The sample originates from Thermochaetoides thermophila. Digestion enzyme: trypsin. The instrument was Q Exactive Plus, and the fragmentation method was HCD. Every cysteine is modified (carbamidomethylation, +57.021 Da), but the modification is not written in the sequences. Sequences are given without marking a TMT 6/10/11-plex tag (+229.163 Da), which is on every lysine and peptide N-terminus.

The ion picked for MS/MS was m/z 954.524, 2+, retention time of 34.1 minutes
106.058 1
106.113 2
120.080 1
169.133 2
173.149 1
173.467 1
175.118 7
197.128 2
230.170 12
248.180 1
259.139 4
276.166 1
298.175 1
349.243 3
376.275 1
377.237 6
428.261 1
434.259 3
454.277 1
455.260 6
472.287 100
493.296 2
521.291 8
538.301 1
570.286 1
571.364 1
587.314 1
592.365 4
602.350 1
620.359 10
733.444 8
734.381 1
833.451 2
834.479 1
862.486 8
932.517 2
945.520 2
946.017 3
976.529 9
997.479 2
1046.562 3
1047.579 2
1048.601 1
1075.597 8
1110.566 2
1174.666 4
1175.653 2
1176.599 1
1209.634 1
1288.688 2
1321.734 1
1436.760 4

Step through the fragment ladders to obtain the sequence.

The precursor ion at m/z 954.524 carries charge 2+, so its neutral mass is 1907.033 Da.

y ions: C-terminus first, starting mass water plus a proton (19.018):
y1 175.118: +156.100 = R
y2 276.166: +101.048 = T
y4 472.287: +196.121 = a mass that would fit P + V
y5 587.314: +115.027 = D
y6 734.381: +147.067 = F
y7 833.451: +99.070 = V
y8 932.517: +99.066 = V
y9 1046.562: +114.045 = N
y11 1288.688: +242.126 = a mass that would fit E + L/I
Last y ion to whole peptide (MH+): 619.35 = an unresolved gap

Reading from the N-terminal end, the b series starts at a proton (1.007):
b1 377.237: +376.230 = F with the terminal +229.16
b2 434.259: +57.022 = G
b3 521.291: +87.032 = S
b4 620.359: +99.068 = V
b5 733.444: +113.085 = L/I
b6 862.486: +129.042 = E
b7 976.529: +114.043 = N
b8 1075.597: +99.068 = V
b9 1174.666: +99.069 = V
b10 1321.734: +147.068 = F
b11 1436.760: +115.026 = D

Combined: FGSVLENVVFD{196.121}TR. These steps give only the mass of each gap. Read L as L or I.

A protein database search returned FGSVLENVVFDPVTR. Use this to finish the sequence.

196.121 Da is PV, whose residues add up to 196.121.
The whole peptide comes to 1907.036 Da, against 1907.033 measured.

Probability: 99%
Assigned peaks: imm(F) 120.08; internal PV-CO 169.13; y1+ 175.12; internal PV 197.13; tag ion 230.17; y2-NH3+ 259.14; y2+ 276.17; internal PVT 298.18; a1+ 349.24; b1+ 377.24; b2+ 434.26; y4-H2O+ 454.28; y4-NH3+ 455.26; y4+ 472.29; a3+ 493.30; b3+ 521.29; y5-NH3+ 570.29; y5+ 587.31; a4+ 592.37; b4-H2O+ 602.35; b4+ 620.36; b5+ 733.44; y6+ 734.38; y7+ 833.45; b6+ 862.49; y8+ 932.52; parent-H2O++ 945.52; parent-NH3++ 946.02; b7+ 976.53; y9+ 1046.56; b8+ 1075.60; b9+ 1174.67; y11+ 1288.69; b10+ 1321.73; b11+ 1436.76